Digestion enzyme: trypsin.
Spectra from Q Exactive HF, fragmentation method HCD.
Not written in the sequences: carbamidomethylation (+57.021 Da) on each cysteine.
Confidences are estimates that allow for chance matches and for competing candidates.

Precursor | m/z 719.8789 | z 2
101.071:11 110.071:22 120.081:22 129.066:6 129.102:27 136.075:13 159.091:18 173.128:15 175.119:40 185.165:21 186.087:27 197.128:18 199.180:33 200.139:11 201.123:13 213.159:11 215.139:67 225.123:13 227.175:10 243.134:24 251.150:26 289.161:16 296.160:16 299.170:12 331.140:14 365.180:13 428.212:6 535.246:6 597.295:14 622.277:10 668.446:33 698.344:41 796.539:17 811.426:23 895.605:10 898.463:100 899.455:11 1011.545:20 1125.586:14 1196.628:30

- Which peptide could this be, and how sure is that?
  EIANISITSFSTR, confident, 99%

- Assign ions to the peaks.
  120.081 is immonium F; 173.128 is internal-IS-28; 175.119 is y1; 186.087 is internal-AN; 201.123 is internal-IS; 215.139 is a2; 225.123 is b2-18; 243.134 is b2; 296.160 is b3-18; 299.170 is internal-IAN; 428.212 is b4; 597.295 is y5; 698.344 is y6; 811.426 is y7; 898.463 is y8; 1011.545 is y9; 1125.586 is y10; 1196.628 is y11